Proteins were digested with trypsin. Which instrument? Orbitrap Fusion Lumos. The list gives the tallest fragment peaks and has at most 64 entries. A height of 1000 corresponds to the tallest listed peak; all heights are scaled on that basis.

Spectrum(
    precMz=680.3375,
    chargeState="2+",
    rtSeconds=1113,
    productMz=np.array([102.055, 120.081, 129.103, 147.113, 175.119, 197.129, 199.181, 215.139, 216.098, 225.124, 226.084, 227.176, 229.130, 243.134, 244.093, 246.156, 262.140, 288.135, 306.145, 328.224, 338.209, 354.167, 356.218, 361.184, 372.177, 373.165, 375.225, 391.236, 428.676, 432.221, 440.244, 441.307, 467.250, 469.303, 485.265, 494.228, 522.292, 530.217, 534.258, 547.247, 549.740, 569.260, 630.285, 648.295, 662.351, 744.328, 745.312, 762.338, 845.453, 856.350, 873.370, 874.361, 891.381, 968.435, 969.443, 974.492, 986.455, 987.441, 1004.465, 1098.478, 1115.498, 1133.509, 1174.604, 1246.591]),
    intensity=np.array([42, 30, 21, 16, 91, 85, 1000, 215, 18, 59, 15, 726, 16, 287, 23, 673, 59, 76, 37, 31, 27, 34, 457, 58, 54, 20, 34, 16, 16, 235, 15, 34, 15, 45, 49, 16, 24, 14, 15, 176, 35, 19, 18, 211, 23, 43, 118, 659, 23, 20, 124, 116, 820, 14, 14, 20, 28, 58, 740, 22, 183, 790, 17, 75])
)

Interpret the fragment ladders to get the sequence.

The precursor ion at m/z 680.3375 carries charge 2+, so its neutral mass is 1358.660 Da.

Series: y; read from: C-terminus; start: water plus a proton (19.018):
y1 175.119: +156.101 = R
y2 246.156: +71.037 = A
y3 361.184: +115.028 = D
y4 432.221: +71.037 = A
y5 547.247: +115.026 = D
y6 648.295: +101.048 = T
y7 762.338: +114.043 = N
y8 891.381: +129.043 = E
y9 1004.465: +113.084 = L/I
y10 1133.509: +129.044 = E
y11 1246.591: +113.082 = L/I
MH+ minus the last y ion: 113.08 = L/I

From the N-terminus, the b series, with one proton (1.007) as its origin:
b2 227.176: +226.169 = a gap consistent with L/I + L/I
b3 356.218: +129.042 = E
b4 469.303: +113.085 = L/I

LLELENTDADAR, calculated mass 1358.668 Da, is the peptide that was matched. The steps do not tell L from I, so the letters chosen there are not shown by the ladders.

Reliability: probable
Labelled peaks: Imm-E (102.055); y1 (175.119); a2 (199.181); int(LE-CO) (215.139); int(NT) (216.098); int(LE-H2O) (225.124); int(EN-H2O) (226.084); b2 (227.176); y2-NH3 (229.130); int(LE) (243.134); int(EN) (244.093); y2 (246.156); a3 (328.224); b3-H2O (338.209); int(ELE-H2O) (354.167); b3 (356.218); y3 (361.184); int(ELE) (372.177); y4 (432.221); a4 (441.307); b4 (469.303); int(LELE) (485.265); y9-NH3(2+) (494.228); y5-NH3 (530.217); y5 (547.247); y6-H2O (630.285); y6 (648.295); y7-H2O (744.328); y7-NH3 (745.312); y7 (762.338); y8-H2O (873.370); y8-NH3 (874.361); y8 (891.381); y9-H2O (986.455); y9-NH3 (987.441); y9 (1004.465); y10-H2O (1115.498); y10 (1133.509); y11 (1246.591)